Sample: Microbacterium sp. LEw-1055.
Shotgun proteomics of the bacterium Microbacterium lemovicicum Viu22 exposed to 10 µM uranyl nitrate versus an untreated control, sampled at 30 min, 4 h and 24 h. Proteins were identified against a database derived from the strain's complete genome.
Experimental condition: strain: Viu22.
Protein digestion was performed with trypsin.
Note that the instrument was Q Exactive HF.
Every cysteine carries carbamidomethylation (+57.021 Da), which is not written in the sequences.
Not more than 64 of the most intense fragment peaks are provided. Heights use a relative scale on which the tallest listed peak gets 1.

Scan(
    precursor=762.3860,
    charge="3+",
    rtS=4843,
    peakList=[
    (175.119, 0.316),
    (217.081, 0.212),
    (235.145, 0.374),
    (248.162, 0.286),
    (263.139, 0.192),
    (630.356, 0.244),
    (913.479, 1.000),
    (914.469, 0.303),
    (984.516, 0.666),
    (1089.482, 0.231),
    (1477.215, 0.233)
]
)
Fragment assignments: 175.119 [y1] | 235.145 [a2] | 263.139 [b2] | 630.356 [y6] | 913.479 [y9] | 984.516 [y10] | 1089.482 [b11]
Ranking: {"VYLGGPDDGSQIVAPADAEIAAR": "probable"}
Precursor mass error: +1.2 ppm; Cleavages seen: 6 of 22; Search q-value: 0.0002; Observed mass: 2284.136 Da; Stretches of unproven order: V1-Y2, L3-Q11, I12-V13, P15-D17, A18-A22